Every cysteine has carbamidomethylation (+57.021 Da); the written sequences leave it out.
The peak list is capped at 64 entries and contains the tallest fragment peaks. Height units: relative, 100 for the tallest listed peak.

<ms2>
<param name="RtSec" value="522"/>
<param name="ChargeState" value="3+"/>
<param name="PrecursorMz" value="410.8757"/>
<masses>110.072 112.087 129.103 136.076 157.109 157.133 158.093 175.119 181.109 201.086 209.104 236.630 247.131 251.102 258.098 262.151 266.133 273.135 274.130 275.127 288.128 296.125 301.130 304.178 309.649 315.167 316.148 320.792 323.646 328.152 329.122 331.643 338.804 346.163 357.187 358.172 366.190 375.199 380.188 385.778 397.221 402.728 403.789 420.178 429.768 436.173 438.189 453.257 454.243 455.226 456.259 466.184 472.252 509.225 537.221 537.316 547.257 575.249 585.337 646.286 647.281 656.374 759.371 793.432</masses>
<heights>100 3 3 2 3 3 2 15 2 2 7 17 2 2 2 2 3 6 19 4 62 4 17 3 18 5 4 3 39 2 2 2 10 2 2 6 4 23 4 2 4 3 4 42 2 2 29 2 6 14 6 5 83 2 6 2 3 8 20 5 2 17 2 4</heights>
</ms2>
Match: HYHHALPP(ox)SR
Chance of being right: 0.90
Modifications: oxidation on P8
Formula: C55H79N19O14
Mass error: -0.1 ppm
Cleavages seen: 8 of 9
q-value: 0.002
Protein: Neurosecretory protein VGF (VGF, O15240)
Protein positions: 565-574
Order taken from the database: H1-Y2
Peak assignments: y1 at 175.119, y2 at 262.151, y3 at 375.199, y4 at 472.252, y4++ at 236.630, y5 at 585.337, y6 at 656.374, y7 at 793.432, y7++ at 397.221, b2 at 301.130, b3 at 438.189, b4 at 575.249, b4++ at 288.128, b5 at 646.286, b5++ at 323.646, b6 at 759.371, b6++ at 380.188, y1-H2O at 157.109, y1-NH3 at 158.093, y3-H2O at 357.187, y3-NH3 at 358.172, y4-H2O at 454.243, y4-NH3 at 455.226, b3-H2O at 420.178, a2 at 273.135, a4 at 547.257, internal HA-CO at 181.109, internal P(ox)S at 201.086, internal HA at 209.104, internal HH-CO at 247.131, internal HH at 275.127, internal HHA at 346.163, internal YHHA at 509.225, H immonium at 110.072, R-NH3 immonium at 112.087, Y immonium at 136.076

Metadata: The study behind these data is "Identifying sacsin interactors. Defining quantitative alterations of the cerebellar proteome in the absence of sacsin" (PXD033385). Organisms in this study: Homo sapiens and Mus musculus. Conditions of this sample: strain: SH-SY5Y; material: SH-SY5Y cells differentiated into neurons; genotype: wild type; treatment: anti-sacsin immunoprecipitation; extract: sacsin immunoprecipitation eluate; method: Q Exactive HF. Digestion was done with trypsin. MS2 fragmentation method: HCD.